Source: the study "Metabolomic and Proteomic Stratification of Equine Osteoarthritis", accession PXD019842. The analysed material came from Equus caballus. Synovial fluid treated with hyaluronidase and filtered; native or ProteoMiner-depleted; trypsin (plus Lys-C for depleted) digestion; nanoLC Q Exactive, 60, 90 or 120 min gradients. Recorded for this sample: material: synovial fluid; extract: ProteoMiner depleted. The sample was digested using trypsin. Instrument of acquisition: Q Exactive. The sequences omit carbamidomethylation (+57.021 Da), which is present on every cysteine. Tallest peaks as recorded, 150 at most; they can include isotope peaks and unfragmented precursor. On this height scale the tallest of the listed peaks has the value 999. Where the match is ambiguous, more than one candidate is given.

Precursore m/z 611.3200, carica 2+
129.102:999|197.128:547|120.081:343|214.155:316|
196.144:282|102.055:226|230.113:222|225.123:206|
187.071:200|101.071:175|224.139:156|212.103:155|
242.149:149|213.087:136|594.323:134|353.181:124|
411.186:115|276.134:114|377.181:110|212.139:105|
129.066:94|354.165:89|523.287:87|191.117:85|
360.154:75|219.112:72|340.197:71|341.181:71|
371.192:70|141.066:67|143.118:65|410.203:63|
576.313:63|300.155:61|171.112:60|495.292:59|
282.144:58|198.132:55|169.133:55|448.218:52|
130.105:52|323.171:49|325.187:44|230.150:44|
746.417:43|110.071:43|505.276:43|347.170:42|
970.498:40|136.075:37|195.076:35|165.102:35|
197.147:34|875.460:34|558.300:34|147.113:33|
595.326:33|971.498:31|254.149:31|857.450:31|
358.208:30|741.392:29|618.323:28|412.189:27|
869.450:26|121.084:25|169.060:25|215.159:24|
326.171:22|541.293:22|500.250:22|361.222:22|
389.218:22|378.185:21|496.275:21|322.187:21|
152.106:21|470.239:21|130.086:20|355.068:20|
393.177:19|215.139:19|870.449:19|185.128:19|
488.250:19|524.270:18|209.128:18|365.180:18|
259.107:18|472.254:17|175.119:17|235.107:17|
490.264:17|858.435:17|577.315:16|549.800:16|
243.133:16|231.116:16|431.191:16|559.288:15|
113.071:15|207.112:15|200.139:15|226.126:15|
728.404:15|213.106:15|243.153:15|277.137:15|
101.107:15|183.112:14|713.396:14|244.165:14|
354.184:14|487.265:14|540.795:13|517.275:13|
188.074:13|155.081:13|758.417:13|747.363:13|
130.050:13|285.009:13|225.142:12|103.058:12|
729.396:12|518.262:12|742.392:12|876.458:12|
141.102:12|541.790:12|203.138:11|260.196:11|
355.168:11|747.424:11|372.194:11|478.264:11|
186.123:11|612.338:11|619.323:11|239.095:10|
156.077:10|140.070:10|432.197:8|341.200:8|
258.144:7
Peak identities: no ion series assigned
ID: none found
Observed mass: 1220.625 Da